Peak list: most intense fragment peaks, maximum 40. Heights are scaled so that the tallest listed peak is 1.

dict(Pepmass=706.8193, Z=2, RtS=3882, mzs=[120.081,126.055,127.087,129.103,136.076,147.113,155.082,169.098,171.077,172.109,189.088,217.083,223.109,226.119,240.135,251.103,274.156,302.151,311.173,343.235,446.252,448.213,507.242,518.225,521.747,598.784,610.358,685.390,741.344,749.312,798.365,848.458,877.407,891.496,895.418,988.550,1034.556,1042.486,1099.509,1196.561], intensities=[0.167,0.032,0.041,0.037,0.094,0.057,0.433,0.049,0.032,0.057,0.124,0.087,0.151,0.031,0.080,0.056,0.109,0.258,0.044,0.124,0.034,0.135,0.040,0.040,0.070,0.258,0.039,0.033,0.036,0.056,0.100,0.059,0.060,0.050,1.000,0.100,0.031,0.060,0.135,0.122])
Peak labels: y9 (895.418); int. PG (155.082); int. PGF (302.151); y12(2+) (598.784); imm(F) (120.081); y9(2+) (448.213); y11 (1099.509); a2 (189.088); y12 (1196.561); y8 (798.365); b2 (217.083); y10(2+) (521.747); y9-H2O (877.407); y10 (1042.486); y1 (147.113); int. PG-CO (127.087); y5 (507.242); b5 (518.225); y1-H2O (129.103); y7 (741.344)
Putative peptide: SEPGFPGSFSASDK, confident, 99%
Precursor error: -1.1 ppm | Intensity explained: 72% | Backbone bonds with an ion: 8 of 13 | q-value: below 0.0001 | Source protein: (thale cress) hypothetical protein (At4g37300, A0A7G2F438) | Protein positions: 43-56 | Organism: Arabidopsis thaliana

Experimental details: The sample originates from Arabidopsis thaliana. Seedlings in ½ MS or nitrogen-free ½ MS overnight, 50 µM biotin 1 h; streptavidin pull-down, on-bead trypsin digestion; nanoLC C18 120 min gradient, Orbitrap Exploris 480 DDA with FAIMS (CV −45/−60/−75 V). Digestion of the proteins employed trypsin. For these measurements the instrument was Orbitrap Exploris 480 and fragmentation was done by HCD.